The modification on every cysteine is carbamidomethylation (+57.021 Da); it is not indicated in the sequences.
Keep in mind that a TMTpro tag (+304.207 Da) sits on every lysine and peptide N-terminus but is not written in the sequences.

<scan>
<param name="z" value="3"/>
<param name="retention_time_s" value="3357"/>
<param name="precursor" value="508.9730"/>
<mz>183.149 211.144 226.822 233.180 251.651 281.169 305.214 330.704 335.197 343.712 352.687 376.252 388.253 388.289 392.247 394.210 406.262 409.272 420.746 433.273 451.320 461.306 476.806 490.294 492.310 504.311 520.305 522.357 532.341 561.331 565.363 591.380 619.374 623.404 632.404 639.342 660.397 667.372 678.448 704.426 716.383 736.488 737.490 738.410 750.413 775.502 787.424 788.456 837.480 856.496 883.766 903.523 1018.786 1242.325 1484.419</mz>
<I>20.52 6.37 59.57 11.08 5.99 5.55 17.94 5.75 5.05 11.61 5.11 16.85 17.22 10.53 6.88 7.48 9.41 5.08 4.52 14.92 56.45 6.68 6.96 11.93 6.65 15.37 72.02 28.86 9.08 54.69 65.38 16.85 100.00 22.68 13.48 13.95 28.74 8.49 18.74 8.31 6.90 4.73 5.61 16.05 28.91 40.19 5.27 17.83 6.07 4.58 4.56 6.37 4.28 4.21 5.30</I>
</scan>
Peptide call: SQVMPINK
Match confidence: near certain, 99%
Mods: only the fixed ones
Formula: C55[13C]14H119N13[15N]4O18S
Calculated monoisotopic mass: 1523.8991 Da
Bonds covered: 7 of 7
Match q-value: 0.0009
From protein: Dual-specificity RNA methyltransferase RlmN (rlmN, Q6MPV7)
Taxon: Bdellovibrio bacteriovorus
Residues the ladder does not order: none
Assignments:
m/z 183.15: internal PI-CO
m/z 211.14: internal PI
m/z 305.21: tag ion
m/z 388.25: y4^2
m/z 392.25: b1
m/z 451.32: y1
m/z 492.31: a2
m/z 520.31: b2
m/z 565.36: y2
m/z 591.38: a3
m/z 619.37: b3
m/z 678.45: y3
m/z 750.41: b4
m/z 775.50: y4
Probably co-isolated: AQGVQLTAK, 3+, precursor 508.65. Ions: b2 504.31, y2 522.36, b3 561.33, y3 623.40, b4 660.40, y4 736.49, b5 788.46

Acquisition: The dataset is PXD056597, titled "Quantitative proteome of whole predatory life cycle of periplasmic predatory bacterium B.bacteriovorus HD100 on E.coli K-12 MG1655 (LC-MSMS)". The biological source of the sample is Bdellovibrio bacteriovorus HD100. Sample details: strain: HD100 and K-12 MG1655; material: cell pellet; genotype: wild type; medium: Ca/HEPES buffer. The enzyme used for digestion was trypsin. MS/MS acquired on Orbitrap Fusion Lumos.